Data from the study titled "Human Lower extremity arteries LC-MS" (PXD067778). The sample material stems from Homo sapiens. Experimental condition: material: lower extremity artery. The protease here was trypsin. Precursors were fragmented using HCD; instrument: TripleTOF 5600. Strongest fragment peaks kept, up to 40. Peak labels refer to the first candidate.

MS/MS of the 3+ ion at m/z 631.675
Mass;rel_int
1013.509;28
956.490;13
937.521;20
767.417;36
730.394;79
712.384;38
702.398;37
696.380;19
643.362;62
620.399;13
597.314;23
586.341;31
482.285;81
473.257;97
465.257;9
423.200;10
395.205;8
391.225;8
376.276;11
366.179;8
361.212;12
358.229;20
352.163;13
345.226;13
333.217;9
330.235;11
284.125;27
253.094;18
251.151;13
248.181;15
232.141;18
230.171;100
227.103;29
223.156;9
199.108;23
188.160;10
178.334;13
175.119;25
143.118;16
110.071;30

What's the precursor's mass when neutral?
Neutral mass: 1892.003 Da; formula: (m/z − 1.00728) × 3.

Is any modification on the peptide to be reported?
Yes. Reportable: a TMT 6/10/11-plex tag on the N-terminus.

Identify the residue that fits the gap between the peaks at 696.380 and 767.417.
With a residue mass of 71.037, alanine (A) matches the gap of 71.037.

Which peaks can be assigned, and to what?
175.119  y1 +R
232.141  y2 +G
345.226  y3 +L
482.285  y4 +H
597.314  y5 +D
696.380  y6 +V
767.417  y7 +A
937.521  y9 +GI
358.229  b1 +[TMT6plex]-Q
473.257  b2 +D
586.341  b3 +L
643.362  b4 +G
730.394  b5 +S
956.490  b7 +PE
1013.509  b8 +G
465.257  y4-NH3
712.384  b5-H2O
330.235  a1
702.398  a5
199.108  int PE-CO
223.156  int HL-CO
227.103  int PE
251.151  int HL
253.094  int DH
284.125  int PEG
352.163  int VDH
366.179  int DHL
423.200  int AVDH
110.071  imm. H
230.171  cleaved tag

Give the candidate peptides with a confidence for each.
- [TMT6plex]-QDLGSPEGIAVDHLGR | 0.99

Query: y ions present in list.
y1, y2, y3, y4, y5, y6, y7 and y9.

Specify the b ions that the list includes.
b1, b2, b3, b4, b5, b7 and b8.

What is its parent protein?
Nidogen-1 (NID1, P14543), residues 1018 to 1033.